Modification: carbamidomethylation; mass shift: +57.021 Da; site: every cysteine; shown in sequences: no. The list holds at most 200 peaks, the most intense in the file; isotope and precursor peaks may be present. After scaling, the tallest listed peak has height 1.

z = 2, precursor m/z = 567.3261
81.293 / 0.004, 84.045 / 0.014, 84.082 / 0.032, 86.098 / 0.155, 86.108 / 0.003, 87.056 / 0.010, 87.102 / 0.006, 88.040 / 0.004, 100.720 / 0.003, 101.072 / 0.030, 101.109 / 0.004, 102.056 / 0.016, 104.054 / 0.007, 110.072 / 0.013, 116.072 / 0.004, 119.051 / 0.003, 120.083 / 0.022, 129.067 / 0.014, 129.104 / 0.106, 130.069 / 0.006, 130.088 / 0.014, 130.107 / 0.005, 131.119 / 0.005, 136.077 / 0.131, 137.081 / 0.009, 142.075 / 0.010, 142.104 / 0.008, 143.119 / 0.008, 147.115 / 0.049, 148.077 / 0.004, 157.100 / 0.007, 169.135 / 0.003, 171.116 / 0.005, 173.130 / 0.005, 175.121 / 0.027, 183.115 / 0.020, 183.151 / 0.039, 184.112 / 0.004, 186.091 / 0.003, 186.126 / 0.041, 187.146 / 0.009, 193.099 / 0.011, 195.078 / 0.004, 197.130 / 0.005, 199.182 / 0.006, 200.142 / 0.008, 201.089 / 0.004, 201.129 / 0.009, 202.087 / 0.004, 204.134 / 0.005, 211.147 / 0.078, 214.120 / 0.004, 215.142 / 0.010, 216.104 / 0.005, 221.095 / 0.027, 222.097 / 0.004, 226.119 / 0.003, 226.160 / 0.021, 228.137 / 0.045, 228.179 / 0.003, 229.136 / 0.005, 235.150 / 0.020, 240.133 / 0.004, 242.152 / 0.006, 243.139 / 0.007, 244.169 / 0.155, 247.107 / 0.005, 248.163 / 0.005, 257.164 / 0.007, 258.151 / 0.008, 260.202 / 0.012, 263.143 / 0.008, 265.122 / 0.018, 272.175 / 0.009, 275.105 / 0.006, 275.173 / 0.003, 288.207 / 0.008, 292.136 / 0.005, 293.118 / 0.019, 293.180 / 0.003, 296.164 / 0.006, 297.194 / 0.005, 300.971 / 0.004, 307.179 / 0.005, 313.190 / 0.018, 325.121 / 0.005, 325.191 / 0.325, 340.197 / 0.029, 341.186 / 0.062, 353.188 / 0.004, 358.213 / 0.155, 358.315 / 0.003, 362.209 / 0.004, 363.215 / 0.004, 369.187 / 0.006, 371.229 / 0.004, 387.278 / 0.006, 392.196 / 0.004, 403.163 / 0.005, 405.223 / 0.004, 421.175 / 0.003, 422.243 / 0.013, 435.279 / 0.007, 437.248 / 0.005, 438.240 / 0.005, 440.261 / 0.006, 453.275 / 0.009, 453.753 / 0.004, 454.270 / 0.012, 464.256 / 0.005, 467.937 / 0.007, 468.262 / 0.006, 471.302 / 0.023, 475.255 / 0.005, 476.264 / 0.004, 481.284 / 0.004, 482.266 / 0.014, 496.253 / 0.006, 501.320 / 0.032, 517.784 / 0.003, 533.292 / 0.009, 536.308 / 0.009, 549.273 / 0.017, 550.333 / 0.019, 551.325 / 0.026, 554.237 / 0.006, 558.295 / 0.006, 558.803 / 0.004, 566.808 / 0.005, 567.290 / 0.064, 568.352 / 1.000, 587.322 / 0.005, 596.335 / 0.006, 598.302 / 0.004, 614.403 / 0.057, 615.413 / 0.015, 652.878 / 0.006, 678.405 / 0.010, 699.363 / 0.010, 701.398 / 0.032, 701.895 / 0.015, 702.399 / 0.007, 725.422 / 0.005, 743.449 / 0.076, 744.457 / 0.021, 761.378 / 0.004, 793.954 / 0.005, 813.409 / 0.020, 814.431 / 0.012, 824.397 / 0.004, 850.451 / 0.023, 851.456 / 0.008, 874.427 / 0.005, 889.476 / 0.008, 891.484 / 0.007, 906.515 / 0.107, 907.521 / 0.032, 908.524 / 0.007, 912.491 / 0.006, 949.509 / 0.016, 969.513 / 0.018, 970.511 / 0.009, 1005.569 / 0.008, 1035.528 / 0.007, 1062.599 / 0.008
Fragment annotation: y(1) (175.121), y(2) (288.207), y(3) (387.278), y(4) (501.320), y(5) (614.403), y(6) (743.449), y(7) (906.515), b(2) (129.067), b(3) (228.137), a(2) (101.072), a(3) (200.142), imm(E-H2O) (84.045), imm(L/I) (86.098), imm(N) (87.056), imm(E) (102.056), imm(Y) (136.077), imm(L/I) iso1 (87.102), imm(Y) iso1 (137.081), y(6) iso1 (744.457), y(7) iso1 (907.521), y(7) iso2 (908.524)
First choice: GAVYEINVLR (very high, 99%)
Modified residues: none | Molecular formula: C51H84N14O15 | Calculated monoisotopic mass: 1132.6241 Da | Matched intensity: 20% | Cleavages seen: 8 of 9 | Cleavage: one end was not made by the enzyme | Order not shown by the fragments: G1-A2

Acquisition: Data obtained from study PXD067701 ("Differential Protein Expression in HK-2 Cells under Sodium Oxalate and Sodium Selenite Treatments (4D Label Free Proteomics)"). Material from Homo sapiens was analysed. Recorded for this sample: strain: HK-2; material: cells. Enzymatic digestion was performed using trypsin. The peptide ions were fragmented by HCD; the mass spectrometer was Q Exactive.